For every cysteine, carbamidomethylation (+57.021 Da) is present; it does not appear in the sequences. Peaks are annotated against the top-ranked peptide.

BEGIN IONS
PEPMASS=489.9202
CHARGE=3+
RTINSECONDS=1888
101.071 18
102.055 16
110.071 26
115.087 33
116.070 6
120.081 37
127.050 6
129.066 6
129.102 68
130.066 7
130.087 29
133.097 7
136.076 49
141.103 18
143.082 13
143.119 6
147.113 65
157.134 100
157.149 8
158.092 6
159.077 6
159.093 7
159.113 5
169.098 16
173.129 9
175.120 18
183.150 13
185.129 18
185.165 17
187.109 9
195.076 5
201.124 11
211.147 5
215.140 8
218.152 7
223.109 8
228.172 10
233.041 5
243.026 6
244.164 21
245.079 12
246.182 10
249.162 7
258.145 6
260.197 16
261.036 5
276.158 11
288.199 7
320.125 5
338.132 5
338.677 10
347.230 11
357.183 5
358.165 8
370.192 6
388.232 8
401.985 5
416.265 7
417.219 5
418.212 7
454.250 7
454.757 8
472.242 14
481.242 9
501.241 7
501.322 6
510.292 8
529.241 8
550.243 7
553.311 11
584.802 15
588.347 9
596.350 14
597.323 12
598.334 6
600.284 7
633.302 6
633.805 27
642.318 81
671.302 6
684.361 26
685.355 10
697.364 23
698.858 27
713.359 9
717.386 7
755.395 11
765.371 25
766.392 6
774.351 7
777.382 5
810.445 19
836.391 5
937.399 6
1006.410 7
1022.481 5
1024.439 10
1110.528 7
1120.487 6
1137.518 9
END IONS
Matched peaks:
147.113: y1 +K
260.197: y2 +L
347.230: y3 +S
510.292: y4 +Y
597.323: y5 +S
684.361: y6 +S
755.395: y7 +A
584.802: y10 2+ +REQ
642.318: y11 2+ +D
698.858: y12 2+ +L
185.129: b2 +AL
713.359: b6
357.183: b6 2+
129.102: y1-H2O
130.087: y1-NH3
633.805: y11-NH3 2+
766.392: b7-H2O
157.134: a2
529.241: internal DREQ
101.071: imm Q
102.055: imm E
136.076: imm Y
First choice: ALDREQASSYSLK
Chance of being right: 99%
Other possibilities: nothing close
Chemical formula: C62H102N18O23; Calculated mass: 1466.7365 Da; Precursor mass error: +1.5 ppm; Explained intensity: 45%; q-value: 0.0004; Source protein: Protocadherin Fat 2 (FAT2, Q9NYQ8); Location: 3383-3395

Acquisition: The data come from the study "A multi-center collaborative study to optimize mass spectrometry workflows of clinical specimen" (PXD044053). Species sampled: Homo sapiens. The digesting enzyme was trypsin. Fragmentation method: HCD.